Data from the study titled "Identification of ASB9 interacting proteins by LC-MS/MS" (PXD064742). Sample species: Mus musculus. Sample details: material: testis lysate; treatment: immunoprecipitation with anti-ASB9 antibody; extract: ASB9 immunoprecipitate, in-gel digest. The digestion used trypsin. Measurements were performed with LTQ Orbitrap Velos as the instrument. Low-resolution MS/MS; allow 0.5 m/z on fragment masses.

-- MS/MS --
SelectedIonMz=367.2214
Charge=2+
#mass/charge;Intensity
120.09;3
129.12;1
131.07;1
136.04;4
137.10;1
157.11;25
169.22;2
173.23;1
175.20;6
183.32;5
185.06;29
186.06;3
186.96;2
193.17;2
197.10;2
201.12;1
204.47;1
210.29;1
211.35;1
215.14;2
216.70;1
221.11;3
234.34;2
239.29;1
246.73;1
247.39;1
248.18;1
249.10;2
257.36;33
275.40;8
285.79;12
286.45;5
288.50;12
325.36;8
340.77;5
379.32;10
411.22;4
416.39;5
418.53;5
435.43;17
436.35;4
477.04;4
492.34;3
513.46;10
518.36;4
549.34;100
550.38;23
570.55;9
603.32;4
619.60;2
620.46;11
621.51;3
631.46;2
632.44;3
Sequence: LAGFLGR - high, 90%
Modified residues: none
Chemical formula: C34H56N10O8
Precursor error: -0.0 ppm
Backbone bonds with an ion: 4 of 6
Source protein: Iron-sulfur cluster co-chaperone protein HscB (Hscb, Q8K3A0)
Position in protein: 17-23
Species: Mus musculus
Precursor neutral mass: 732.428 Da
Order not shown by the fragments: F4-G6
Peak assignments: 120.09 (imm F), 157.11 (a2 or y1-H2O), 175.20 (y1), 185.06 (b2), 215.14 (y2-NH3), 492.34 (y4), 549.34 (y5), 550.38 (y5 iso1), 603.32 (y6-NH3), 620.46 (y6), 621.51 (y6 iso1)